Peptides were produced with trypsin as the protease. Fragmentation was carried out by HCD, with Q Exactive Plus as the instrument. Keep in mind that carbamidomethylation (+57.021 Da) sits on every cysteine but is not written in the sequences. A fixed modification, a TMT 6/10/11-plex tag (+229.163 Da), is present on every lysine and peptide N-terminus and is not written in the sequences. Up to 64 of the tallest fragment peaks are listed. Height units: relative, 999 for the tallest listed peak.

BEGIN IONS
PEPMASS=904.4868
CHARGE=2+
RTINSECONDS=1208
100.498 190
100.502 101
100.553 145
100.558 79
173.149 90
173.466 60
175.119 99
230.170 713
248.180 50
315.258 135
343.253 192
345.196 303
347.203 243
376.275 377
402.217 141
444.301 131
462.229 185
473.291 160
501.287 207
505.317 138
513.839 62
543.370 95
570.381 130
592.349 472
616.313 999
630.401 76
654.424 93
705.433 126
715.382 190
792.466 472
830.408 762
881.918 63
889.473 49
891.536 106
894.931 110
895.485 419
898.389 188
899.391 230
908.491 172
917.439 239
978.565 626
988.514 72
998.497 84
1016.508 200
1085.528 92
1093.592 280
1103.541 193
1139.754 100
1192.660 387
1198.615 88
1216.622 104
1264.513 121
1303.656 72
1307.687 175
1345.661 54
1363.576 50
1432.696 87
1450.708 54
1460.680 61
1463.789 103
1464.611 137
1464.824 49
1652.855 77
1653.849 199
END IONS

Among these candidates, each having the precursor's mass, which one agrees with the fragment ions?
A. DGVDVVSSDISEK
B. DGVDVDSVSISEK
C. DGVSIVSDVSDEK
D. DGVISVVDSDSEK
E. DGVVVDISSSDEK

B, namely DGVDVDSVSISEK. The matched b and y ions number 18 for A, 23 for B, 9 for C, 11 for D and 9 for E.

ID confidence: very high, 99%
Peak annotations: [(230.170, "intact tag"), (345.196, "b1"), (376.275, "y1"), (402.217, "b2"), (473.291, "a3"), (501.287, "b3"), (505.317, "y2"), (592.349, "y3"), (616.313, "b4"), (705.433, "y4"), (715.382, "b5"), (792.466, "y5"), (830.408, "b6"), (891.536, "y6"), (895.485, "precursor-H2O++"), (917.439, "b7"), (978.565, "y7"), (988.514, "a8"), (998.497, "b8-H2O"), (1016.508, "b8"), (1085.528, "b9-H2O"), (1093.592, "y8"), (1103.541, "b9"), (1192.660, "y9"), (1198.615, "b10-H2O"), (1216.622, "b10"), (1303.656, "b11"), (1307.687, "y10"), (1432.696, "b12"), (1463.789, "y12")]